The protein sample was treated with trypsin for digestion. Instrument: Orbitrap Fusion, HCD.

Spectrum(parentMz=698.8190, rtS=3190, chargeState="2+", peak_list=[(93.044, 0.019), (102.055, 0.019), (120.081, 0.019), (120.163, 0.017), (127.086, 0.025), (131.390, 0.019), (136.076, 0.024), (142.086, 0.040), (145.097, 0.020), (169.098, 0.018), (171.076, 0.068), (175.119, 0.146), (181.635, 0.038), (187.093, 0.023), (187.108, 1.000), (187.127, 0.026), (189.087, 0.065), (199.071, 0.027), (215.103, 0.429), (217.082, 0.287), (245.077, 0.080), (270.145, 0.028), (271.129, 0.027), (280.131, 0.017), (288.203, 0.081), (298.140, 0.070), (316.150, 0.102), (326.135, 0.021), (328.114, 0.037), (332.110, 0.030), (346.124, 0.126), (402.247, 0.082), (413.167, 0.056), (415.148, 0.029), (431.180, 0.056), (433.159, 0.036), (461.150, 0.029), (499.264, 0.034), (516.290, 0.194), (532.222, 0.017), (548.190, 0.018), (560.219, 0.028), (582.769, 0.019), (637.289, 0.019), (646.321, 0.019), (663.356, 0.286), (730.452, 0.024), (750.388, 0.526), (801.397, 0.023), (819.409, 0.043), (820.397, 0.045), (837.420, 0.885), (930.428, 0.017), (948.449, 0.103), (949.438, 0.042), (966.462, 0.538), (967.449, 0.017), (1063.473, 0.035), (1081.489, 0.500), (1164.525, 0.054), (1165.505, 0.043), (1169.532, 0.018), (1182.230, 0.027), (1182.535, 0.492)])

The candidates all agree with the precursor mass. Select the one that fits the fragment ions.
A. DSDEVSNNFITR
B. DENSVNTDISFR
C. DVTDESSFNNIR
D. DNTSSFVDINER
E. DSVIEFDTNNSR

Option C.

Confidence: 0.99
Peak labels:
| m/z | ion |
|---|---|
| 175.12 | y(1) |
| 288.20 | y(2) |
| 402.25 | y(3) |
| 516.29 | y(4) |
| 663.36 | y(5) |
| 750.39 | y(6) |
| 837.42 | y(7) |
| 966.46 | y(8) |
| 1081.49 | y(9) |
| 1182.54 | y(10) |
| 215.10 | b(2) |
| 316.15 | b(3) |
| 431.18 | b(4) |
| 560.22 | b(5) |
| 499.26 | y(4)-NH3 |
| 819.41 | y(7)-H2O |
| 820.40 | y(7)-NH3 |
| 948.45 | y(8)-H2O |
| 949.44 | y(8)-NH3 |
| 1063.47 | y(9)-H2O |
| 1164.53 | y(10)-H2O |
| 1165.51 | y(10)-NH3 |
| 582.77 | y(10)-H2O 2+ |
| 298.14 | b(3)-H2O |
| 413.17 | b(4)-H2O |
| 187.11 | a(2) |
| 532.22 | a(5) |
| 189.09 | int TD-CO |
| 199.07 | int TD-H2O |
| 217.08 | int TD |
| 245.08 | int DE |
| 328.11 | int TDE-H2O |
| 332.11 | int DES |
| 346.12 | int TDE |
| 433.16 | int TDES |
| 102.06 | imm E |
| 120.08 | imm F |